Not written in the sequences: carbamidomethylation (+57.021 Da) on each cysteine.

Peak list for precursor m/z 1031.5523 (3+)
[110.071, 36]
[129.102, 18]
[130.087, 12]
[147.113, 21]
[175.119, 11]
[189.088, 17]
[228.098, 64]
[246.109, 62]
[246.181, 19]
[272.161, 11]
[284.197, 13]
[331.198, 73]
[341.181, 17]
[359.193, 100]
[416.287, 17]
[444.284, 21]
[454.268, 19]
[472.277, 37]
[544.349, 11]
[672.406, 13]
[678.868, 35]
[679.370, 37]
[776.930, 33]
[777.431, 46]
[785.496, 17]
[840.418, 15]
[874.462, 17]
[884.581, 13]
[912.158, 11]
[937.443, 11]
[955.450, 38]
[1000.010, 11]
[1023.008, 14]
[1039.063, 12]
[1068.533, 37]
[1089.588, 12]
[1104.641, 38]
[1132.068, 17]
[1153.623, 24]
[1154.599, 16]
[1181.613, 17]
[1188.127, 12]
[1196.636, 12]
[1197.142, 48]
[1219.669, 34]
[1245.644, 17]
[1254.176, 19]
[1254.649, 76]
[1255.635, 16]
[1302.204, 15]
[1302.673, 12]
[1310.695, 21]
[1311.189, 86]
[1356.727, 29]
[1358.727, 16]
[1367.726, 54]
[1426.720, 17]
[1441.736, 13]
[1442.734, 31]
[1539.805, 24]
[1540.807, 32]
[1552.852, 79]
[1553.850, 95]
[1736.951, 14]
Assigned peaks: none made
Possible sequences: no confident match

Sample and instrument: Species sampled: Homo sapiens. Experimental condition: material: integrin adhesion complexes from keratinocytes; time: 72 h culture; extract: DTBP-crosslinked integrin adhesion complex isolation, in-gel trypsin digestion. enzyme=trypsin. Instrument used: Q Exactive HF.